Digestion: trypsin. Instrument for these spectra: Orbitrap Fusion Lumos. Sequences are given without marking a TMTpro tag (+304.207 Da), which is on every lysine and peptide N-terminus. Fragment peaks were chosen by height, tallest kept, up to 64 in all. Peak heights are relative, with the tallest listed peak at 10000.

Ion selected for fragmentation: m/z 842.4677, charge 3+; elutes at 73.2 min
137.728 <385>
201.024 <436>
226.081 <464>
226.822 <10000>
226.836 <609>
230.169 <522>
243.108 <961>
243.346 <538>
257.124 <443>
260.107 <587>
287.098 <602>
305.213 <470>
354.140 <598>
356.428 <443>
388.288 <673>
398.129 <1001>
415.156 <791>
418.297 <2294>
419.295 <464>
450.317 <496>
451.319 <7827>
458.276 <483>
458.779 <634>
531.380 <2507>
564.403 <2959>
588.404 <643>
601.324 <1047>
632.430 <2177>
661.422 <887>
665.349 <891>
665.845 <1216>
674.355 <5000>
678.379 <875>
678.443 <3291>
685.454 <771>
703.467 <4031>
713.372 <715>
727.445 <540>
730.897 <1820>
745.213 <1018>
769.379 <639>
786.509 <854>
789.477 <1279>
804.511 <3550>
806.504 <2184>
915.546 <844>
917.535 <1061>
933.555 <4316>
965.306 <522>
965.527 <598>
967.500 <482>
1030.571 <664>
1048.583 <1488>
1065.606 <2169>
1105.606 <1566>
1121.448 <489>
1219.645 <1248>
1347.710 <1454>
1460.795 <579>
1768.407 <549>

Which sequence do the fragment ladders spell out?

Precursor m/z 842.4677 at 3+ works out to 2524.381 Da neutral mass.

The y ions, taken from the C-terminus, build up from water plus a proton (19.018):
y1 451.319: +432.301 = K(+304.21)
y2 564.403: +113.084 = L/I
y3 678.443: +114.040 = N
y4 806.504: +128.061 = Q
y6 1065.606: +259.102 = possibly C + R, or M + Q
Intact peptide (MH+) less the final y ion: 1459.78 = a stretch that the mass alone does not identify

Starting from a proton (1.007), the b series reads from the N-terminus:
b1 418.297: +417.290 = L/I with the terminal +304.21
b2 531.380: +113.083 = L/I
b3 632.430: +101.050 = T
b4 703.467: +71.037 = A
b5 804.511: +101.044 = T
b6 933.555: +129.044 = E
b7 1048.583: +115.028 = tentatively D
b8 1105.606: +57.023 = G
b9 1219.645: +114.039 = N
b10 1347.710: +128.065 = Q
b11 1460.795: +113.085 = L/I

Putting the steps together: LLTATE(115.028 Da)GNQL(259.102 Da)QNLK. This is not a full sequence. Leu and Ile weigh the same, so both are written L.

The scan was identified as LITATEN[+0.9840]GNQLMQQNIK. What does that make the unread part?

N[+0.9840] weighs 115.027, for the gap of 115.028.
MQ weighs 259.099, for the gap of 259.102.
Peptide mass: 2524.382 Da (calculated).

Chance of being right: 99%
Annotated peaks:
451.319,y1 +K
564.403,y2 +I
678.443,y3 +N
806.504,y4 +Q
1065.606,y6 +MQ
418.297,b1 +L
531.380,b2 +I
632.430,b3 +T
703.467,b4 +A
804.511,b5 +T
933.555,b6 +E
1048.583,b7 +N[+0.9840]
1105.606,b8 +G
1219.645,b9 +N
1347.710,b10 +Q
1460.795,b11 +L
661.422,y3-NH3
789.477,y4-NH3
917.535,y5-NH3
730.897,y10-NH3++
685.454,b4-H2O
786.509,b5-H2O
915.546,b6-H2O
1030.571,b7-H2O
243.108,int(NQ)
257.124,int(QQ)
260.107,int(MQ)
287.098,int(N[+0.9840]GN)
415.156,int(N[+0.9840]GNQ)
305.213,intact tag